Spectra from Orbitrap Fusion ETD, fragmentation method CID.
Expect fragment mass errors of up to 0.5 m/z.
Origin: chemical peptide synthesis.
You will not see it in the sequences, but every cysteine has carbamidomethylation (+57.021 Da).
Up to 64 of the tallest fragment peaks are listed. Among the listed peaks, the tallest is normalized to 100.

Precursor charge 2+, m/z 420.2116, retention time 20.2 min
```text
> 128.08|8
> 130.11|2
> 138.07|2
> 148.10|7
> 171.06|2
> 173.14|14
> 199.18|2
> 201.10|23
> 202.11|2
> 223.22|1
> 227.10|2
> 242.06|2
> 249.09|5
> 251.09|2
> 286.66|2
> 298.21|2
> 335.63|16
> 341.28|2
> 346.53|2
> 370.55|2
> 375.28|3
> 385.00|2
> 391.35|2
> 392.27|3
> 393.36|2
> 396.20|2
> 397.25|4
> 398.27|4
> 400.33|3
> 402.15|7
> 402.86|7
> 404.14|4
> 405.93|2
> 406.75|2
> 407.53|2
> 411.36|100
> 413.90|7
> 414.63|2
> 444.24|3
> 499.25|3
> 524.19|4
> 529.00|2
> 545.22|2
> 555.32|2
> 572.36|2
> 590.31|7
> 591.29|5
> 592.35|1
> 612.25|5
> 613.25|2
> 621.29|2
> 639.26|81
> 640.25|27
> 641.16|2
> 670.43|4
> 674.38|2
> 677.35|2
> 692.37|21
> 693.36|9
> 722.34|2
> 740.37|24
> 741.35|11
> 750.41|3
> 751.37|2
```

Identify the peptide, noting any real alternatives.
1. VTDKFTE, probability 99%

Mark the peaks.
m/z 148.10: y1+
m/z 173.14: a2+
m/z 201.10: b2+
m/z 249.09: y2+
m/z 396.20: y3+
m/z 411.36: prec-H2O++
m/z 444.24: b4+
m/z 524.19: y4+
m/z 591.29: b5+
m/z 592.35: b5+ 13C
m/z 621.29: y5-H2O+
m/z 639.26: y5+
m/z 640.25: y5+ 13C
m/z 674.38: b6-H2O+
m/z 692.37: b6+
m/z 693.36: b6+ 13C
m/z 722.34: y6-H2O+
m/z 740.37: y6+
m/z 741.35: y6+ 13C

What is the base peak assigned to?
mz=411.36; ion=prec-H2O++; description=the whole peptide after loss of water

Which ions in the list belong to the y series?
y1, y2, y3, y4, y5 and y6.

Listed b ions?
b2, b4, b5 and b6.